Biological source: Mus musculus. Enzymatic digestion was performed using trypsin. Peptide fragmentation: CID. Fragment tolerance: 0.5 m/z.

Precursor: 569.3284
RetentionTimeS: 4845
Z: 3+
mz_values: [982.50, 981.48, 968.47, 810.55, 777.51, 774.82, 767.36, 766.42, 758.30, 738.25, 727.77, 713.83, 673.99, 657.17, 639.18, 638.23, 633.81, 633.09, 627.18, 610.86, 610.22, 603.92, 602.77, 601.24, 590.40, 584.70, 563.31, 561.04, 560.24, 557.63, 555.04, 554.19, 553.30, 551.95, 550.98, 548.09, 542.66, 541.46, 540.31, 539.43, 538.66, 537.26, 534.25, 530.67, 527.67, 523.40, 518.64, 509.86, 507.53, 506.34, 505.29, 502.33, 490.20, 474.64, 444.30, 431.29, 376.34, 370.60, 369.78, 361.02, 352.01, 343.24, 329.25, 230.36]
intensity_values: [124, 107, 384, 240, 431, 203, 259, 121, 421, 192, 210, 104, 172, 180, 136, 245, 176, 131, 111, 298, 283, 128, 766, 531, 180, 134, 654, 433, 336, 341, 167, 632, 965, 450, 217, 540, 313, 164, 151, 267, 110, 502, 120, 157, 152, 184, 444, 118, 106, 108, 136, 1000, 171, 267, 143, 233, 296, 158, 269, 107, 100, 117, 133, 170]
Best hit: [+229.1629]-LWQTPLHVAAANR (firm)
Mods: a TMT 6/10/11-plex tag on the N-terminus
Chemical formula: C75[13C]4H125N22[15N]O19
Monoisotopic mass: 1704.9627 Da
Bonds covered: 9 of 12
Protein: Serine/threonine-protein phosphatase 6 regulatory ankyrin repeat subunit C (Ankrd52, Q8BTI7)
Taxon: Mus musculus
Precursor neutral mass: 1704.963 Da
What each peak is: b1+ = 343.24, y7++ = 369.78, y4+ = 431.29, y9++ = 474.64, y5+ = 502.33, b7++ = 553.30, precursor-H2O+++ = 563.31, y6+ = 601.24, b8++ = 602.77, b9++ = 638.23, b3+ = 657.17, b10++ = 673.99, y7+ = 738.25, b4+ = 758.30, b12++ = 766.42, b6+ = 968.47